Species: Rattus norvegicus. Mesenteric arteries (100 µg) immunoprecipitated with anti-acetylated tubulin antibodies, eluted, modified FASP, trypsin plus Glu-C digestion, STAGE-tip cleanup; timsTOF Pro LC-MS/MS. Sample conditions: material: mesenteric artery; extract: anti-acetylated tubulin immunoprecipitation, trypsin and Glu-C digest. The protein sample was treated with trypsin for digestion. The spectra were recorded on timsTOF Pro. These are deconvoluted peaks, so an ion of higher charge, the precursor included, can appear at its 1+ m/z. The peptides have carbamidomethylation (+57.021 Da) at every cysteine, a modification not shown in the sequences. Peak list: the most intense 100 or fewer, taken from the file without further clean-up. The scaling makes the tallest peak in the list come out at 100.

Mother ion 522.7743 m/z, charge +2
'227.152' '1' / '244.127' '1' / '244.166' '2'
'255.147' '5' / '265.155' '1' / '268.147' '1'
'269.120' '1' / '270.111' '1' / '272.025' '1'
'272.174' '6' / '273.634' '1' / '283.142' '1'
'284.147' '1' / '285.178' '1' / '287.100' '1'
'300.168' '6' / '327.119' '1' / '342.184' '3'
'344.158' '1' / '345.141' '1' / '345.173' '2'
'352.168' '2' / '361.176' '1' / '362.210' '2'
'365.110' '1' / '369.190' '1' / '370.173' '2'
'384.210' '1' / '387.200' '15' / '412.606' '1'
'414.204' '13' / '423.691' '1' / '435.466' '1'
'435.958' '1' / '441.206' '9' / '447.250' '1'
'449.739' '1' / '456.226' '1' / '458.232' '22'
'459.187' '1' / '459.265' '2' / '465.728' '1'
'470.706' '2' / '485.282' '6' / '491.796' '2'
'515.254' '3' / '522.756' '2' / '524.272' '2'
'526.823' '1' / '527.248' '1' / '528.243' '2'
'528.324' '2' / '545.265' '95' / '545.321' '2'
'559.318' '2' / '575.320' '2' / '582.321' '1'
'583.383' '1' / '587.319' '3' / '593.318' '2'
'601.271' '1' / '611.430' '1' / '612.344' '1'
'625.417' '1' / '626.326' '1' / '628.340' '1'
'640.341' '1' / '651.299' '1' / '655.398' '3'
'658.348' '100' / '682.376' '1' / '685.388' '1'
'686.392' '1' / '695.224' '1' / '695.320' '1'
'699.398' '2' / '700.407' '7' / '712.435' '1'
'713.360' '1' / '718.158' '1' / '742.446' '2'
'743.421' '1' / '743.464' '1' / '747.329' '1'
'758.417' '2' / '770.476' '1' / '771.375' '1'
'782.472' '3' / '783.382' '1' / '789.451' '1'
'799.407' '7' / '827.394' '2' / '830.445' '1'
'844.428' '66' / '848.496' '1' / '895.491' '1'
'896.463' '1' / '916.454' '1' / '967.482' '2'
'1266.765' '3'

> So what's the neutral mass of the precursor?
1043.534 Da, obtained as 2 × (m/z − 1.00728).

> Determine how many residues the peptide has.
Number of residues: 9.

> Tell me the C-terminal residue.
R, arginine.

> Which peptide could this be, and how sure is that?
SLWISPGER (secure)

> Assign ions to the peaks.
272.174,LW-CO internal
300.168,LW internal
344.158,y3-NH3
361.176,y3
369.190,b3-H2O
387.200,b3
414.204,y7-NH3++
441.206,y4-NH3
458.232,y4
527.248,y5-H2O
528.243,y5-NH3
545.265,y5
559.318,a5
587.319,b5
640.341,y6-H2O
658.348,y6
827.394,y7-NH3
844.428,y7

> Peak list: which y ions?
y3, y4, y5, y6 and y7.

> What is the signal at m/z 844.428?
m/z 844.428 corresponds to y7, i.e. the last 7 residues (WISPGER), charge 1+.